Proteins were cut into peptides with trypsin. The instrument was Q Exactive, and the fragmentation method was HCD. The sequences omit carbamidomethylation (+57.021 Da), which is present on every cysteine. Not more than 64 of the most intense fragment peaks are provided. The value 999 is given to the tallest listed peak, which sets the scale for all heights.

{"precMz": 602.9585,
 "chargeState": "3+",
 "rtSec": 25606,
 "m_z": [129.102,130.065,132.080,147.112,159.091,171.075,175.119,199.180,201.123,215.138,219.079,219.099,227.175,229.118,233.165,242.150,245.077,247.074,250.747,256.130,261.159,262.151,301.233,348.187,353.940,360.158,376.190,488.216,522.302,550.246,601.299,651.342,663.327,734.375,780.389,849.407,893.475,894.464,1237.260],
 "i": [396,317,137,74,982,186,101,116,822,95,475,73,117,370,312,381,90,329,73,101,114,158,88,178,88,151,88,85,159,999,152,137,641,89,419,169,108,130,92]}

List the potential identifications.
DMIQLIDEWLSDNSK
Conf.: 99%

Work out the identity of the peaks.
129.102 is y1-H2O | 147.112 is y1 | 159.091 is W immonium | 199.180 is int(LI-CO) | 201.123 is int(LS) | 219.079 is a2 | 227.175 is int(LI) | 242.150 is int(IQ) | 245.077 is int(DE) | 247.074 is b2 | 348.187 is y3 | 360.158 is b3 | 488.216 is b4 | 550.246 is y5 | 601.299 is b5 | 663.327 is y6 | 849.407 is y7
Probably mixed in: DLDPGTISLIEEFLSR, 3+, precursor 602.32. Ions: 175.119 is y1 | 229.118 is b2 | 262.151 is y2 | 522.302 is y4 | 651.342 is y5 | 780.389 is y6 | 893.475 is y7